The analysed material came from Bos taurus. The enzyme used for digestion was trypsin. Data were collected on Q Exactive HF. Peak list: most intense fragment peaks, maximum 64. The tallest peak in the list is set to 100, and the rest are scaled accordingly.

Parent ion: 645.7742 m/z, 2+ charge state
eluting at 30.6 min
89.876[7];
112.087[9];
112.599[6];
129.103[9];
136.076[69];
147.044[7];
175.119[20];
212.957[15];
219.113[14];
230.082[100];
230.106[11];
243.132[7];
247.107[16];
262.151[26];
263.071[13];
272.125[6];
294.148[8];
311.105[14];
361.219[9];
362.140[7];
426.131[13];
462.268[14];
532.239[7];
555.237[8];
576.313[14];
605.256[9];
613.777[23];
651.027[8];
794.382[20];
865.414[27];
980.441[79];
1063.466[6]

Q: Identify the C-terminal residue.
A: R = arginine.

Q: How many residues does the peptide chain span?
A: Residue count: 10.

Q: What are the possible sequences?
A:
  YM[Oxidation]DAW[Dioxidation]NTVSR	0.90

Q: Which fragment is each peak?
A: 112.087 = imm. R-NH3 | 136.076 = imm. Y | 175.119 = y(1) | 247.107 = b(2)-CH4SO | 262.151 = y(2) | 263.071 = internal M[Oxidation]D | 311.105 = b(2) | 361.219 = y(3) | 426.131 = b(3) | 462.268 = y(4) | 555.237 = y(9)-H2O++ | 576.313 = y(5) | 613.777 = precursor-CH4SO++ | 794.382 = y(6) | 865.414 = y(7) | 980.441 = y(8)

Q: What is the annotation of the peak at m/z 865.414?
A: m/z 865.414 corresponds to y(7), i.e. the last 7 residues (AWNTVSR), charge 1+.